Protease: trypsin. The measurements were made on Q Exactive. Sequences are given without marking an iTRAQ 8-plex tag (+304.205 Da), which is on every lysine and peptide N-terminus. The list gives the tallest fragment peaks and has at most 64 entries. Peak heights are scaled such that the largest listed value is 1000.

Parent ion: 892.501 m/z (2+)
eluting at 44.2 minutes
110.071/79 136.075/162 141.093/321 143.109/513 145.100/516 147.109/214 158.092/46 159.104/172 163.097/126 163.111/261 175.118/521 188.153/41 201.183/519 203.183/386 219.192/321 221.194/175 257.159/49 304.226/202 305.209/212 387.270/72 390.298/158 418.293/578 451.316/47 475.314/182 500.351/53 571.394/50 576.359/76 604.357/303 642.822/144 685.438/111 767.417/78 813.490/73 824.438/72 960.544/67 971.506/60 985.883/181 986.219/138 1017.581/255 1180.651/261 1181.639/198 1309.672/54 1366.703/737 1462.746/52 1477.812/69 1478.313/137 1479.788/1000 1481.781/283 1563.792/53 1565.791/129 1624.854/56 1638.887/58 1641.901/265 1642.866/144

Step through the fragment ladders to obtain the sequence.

At charge 2+, a precursor m/z of 892.501 gives a neutral mass of 1782.987 Da.

We read the y series from the C-terminus, starting from water plus a proton (19.018):
y1 175.118: +156.100 = R
y3 387.270: +212.152 = a gap (could be L/I + V, in either order)
y4 500.351: +113.081 = L/I
y5 571.394: +71.043 = A
y6 685.438: +114.044 = N
y7 813.490: +128.052 = Q
y8 960.544: +147.054 = F
y9 1017.581: +57.037 = G
y10 1180.651: +163.070 = Y
y12 1366.703: +186.052 = a gap (could be A + D, or E + G, in either order)
Subtracting the last y ion from MH+: 417.29 = L/I with the terminal +304.21

Stepping through the b ions from the N-terminus, beginning from a proton (1.007):
b1 418.293: +417.286 = L/I with the terminal +304.21
b2 475.314: +57.021 = G
b3 604.357: +129.043 = E
b4 767.417: +163.060 = Y
b5 824.438: +57.021 = G
b6 971.506: +147.068 = F

So far the sequence reads LGEYGFQNAL<gap 212.152>R, with masses in place of the unread parts. I and L are not distinguished.

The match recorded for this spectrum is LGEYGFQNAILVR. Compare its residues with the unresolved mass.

212.152 Da is LV, whose residues add up to 212.152.
Peptide mass: 1782.994 Da (calculated).

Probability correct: 99%
Fragment ions:
1366.703 → y12
418.293 → b1
175.118 → y1
604.357 → b3
1180.651 → y10
1017.581 → y9
305.209 → whole tag
475.314 → b2
136.075 → immonium Y
390.298 → a1
685.438 → y6
767.417 → b4
576.359 → a3
813.490 → y7
387.270 → y3
824.438 → b5
960.544 → y8
971.506 → b6
1309.672 → y11
500.351 → y4
571.394 → y5
257.159 → y2-NH3
158.092 → y1-NH3